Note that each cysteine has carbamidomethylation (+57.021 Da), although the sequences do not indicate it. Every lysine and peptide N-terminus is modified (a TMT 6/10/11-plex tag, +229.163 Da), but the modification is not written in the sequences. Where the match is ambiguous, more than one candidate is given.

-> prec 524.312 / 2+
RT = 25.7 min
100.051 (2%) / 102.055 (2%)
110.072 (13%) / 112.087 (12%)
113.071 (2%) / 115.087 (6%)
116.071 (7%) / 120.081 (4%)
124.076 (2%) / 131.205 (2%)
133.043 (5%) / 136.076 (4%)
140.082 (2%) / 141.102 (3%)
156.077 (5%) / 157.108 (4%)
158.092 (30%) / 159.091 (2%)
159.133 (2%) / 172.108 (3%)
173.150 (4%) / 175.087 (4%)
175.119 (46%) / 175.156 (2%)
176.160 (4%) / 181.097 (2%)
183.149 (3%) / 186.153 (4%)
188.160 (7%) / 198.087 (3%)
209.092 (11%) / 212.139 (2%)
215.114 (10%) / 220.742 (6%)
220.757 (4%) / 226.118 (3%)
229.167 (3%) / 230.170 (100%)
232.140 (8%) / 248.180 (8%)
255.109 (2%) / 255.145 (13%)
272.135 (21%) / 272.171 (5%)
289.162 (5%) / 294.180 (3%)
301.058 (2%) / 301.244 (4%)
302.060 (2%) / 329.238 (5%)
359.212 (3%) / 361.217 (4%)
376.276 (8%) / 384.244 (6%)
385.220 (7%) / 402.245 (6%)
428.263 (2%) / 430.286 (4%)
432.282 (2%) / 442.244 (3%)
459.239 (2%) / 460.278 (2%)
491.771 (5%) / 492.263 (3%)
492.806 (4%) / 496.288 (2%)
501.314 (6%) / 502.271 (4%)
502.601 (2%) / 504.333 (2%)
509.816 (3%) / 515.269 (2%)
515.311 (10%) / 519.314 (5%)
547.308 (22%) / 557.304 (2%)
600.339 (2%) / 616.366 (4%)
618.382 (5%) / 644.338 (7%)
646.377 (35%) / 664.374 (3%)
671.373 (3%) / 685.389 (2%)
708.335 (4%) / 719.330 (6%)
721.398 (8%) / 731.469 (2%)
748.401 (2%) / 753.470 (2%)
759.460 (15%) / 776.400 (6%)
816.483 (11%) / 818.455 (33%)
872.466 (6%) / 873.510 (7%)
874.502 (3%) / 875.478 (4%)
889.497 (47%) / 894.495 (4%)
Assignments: 175.119 y1, 232.140 y2, 289.162 y3, 402.245 y4, 501.314 y5, 664.374 y6, 721.398 y7, 384.244 b2, 547.308 b3, 646.377 b4, 759.460 b5, 816.483 b6, 873.510 b7, 157.108 y1-H2O, 158.092 y1-NH3, 215.114 y2-NH3, 272.135 y3-NH3, 385.220 y4-NH3, 519.314 a3, 618.382 a4, 731.469 a5, 112.087 immonium R-NH3, 136.076 immonium Y, 230.170 tag ion
Assignment: PGYVLGGR
Assignment confidence: 99%
Alternative assignments: -
Modifications: only the fixed ones | Elemental formula: C45[13C]4H79N12[15N]O12 | Monoisotopic mass: 1046.6076 Da | Bonds covered: 7 of 7 | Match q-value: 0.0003 | From protein: Carbamoyl phosphate synthase large chain (carB, A0ABX6NID7) | Residues: 729-736

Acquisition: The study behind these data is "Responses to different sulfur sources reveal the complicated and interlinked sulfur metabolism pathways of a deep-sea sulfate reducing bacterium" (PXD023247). In terms of species, the sample is from Oceanidesulfovibrio marinus. Conditions of this sample: run type: fraction series; strain: CS1; material: cells. For digestion, trypsin was used. Fragmentation by HCD; spectra measured on Q Exactive Plus.